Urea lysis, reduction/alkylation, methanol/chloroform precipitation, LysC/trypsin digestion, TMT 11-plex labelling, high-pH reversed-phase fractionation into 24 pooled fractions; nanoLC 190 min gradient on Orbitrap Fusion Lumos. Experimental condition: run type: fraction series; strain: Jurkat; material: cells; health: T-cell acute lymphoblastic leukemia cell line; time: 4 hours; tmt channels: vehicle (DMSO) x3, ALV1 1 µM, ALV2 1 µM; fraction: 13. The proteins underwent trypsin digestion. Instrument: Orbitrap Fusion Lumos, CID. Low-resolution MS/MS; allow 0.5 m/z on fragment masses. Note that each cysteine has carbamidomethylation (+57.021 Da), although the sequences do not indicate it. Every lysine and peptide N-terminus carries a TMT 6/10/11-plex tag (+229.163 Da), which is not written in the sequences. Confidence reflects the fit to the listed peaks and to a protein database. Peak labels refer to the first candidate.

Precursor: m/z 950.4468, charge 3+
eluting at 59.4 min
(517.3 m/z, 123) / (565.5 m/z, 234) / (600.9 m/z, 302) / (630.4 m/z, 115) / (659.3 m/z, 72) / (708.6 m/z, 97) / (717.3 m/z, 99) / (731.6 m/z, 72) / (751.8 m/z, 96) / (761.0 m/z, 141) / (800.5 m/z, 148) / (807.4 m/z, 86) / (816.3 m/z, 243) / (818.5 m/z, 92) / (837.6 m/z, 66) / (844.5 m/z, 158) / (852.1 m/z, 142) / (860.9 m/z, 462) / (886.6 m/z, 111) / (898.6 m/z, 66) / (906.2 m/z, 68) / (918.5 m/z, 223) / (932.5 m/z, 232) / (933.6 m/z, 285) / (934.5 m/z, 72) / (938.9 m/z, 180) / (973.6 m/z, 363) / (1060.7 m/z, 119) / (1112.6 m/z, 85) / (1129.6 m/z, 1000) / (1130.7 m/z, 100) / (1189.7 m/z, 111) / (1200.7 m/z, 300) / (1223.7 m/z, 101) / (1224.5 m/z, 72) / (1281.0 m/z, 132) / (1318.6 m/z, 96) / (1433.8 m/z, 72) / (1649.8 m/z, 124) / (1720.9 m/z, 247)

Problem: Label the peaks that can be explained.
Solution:
517.3 → y4
630.4 → y5
818.5 → y7
933.6 → y8
1129.6 → y10
565.5 → y10++
1200.7 → y11
600.9 → y11++
938.9 → y17++
844.5 → b6
973.6 → b7
1189.7 → b9
1318.6 → b10
1433.8 → b11
761.0 → b12++
1649.8 → b13
1720.9 → b14
860.9 → b14++
800.5 → y7-H2O
1112.6 → y10-NH3
886.6 → y16-H2O++
816.3 → b13-H2O++
852.1 → b14-H2O++
934.5 → y8 iso1
1130.7 → y10 iso1

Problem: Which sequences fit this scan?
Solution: QSATNLESEEDSEAPVDSTLNNNR (prob. 0.99)

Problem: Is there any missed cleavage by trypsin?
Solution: There are none.